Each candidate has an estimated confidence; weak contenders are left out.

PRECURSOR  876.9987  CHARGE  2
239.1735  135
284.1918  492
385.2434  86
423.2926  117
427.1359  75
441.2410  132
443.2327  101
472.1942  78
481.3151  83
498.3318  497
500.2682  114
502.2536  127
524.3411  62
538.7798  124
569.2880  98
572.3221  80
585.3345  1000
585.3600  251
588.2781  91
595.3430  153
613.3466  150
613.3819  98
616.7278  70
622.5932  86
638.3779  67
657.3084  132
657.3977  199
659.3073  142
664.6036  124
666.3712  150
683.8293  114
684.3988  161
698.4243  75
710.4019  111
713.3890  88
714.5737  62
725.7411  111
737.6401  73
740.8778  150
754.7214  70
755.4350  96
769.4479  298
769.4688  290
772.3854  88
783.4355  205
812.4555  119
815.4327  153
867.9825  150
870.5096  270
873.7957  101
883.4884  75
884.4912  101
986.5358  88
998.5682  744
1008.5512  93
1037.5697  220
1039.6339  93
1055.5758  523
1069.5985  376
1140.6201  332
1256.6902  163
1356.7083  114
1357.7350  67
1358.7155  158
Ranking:
  GLLLTDAAQTALPALRE, probability 99%
Mods: none | Elemental formula: C77H133N21O25 | Calculated monoisotopic mass: 1751.9781 Da | Explained intensity: 57% | Cleavages seen: 10 of 16 | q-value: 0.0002 | Protein's organism: Caulobacter vibrioides
Annotation: 284.1918 (b_3), 498.3318 (b_5), 585.3345 (y_5), 585.3600 (a_6), 595.3430 (b_6-H2O), 613.3466 (b_6), 666.3712 (b_7-H2O), 684.3988 (b_7), 698.4243 (y_6), 755.4350 (b_8), 769.4479 (y_7), 783.4355 (y_15-NH3²⁺), 867.9825 (parent-H2O²⁺), 870.5096 (y_8), 883.4884 (b_9), 998.5682 (y_9), 1037.5697 (b_11-H2O), 1055.5758 (b_11), 1069.5985 (y_10), 1140.6201 (y_11), 1356.7083 (y_13)

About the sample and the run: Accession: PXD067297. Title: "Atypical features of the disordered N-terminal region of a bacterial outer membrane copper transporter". Sample: Caulobacter vibrioides NA1000. Sample conditions: strain: NA1000; medium: PYE. The digestion used trypsin. Spectra were acquired on timsTOF Pro.